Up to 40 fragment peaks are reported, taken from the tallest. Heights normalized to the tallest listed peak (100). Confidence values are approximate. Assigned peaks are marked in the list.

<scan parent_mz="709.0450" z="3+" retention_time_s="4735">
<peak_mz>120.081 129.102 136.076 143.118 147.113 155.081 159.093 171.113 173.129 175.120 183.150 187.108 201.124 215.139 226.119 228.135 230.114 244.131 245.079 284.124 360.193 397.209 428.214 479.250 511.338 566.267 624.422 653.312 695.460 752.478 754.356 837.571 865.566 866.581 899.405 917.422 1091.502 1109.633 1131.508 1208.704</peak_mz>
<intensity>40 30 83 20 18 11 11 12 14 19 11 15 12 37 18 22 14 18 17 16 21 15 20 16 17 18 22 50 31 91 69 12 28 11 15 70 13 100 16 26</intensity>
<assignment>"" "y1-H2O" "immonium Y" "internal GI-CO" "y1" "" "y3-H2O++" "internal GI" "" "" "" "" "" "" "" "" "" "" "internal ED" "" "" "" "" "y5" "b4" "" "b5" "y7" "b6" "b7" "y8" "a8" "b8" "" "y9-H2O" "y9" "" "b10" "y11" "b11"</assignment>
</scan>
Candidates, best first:
- RLLQLAGIEDVYTSSSGSTK (prob. 0.99)
Modified residues: none | Molecular formula: C91H153N25O33 | Theoretical neutral mass: 2124.1063 Da | Error: +3.2 ppm | Share of listed intensity explained: 69% | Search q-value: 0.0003 | Observed mass: 2124.113 Da | Order taken from the database: R1-Q4, S16-T19

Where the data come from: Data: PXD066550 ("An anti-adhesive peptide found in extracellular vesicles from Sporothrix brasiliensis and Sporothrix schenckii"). In terms of species, the sample is from Sporothrix sp. The protease used was trypsin. Precursors were fragmented using HCD; instrument: Orbitrap Exploris 480.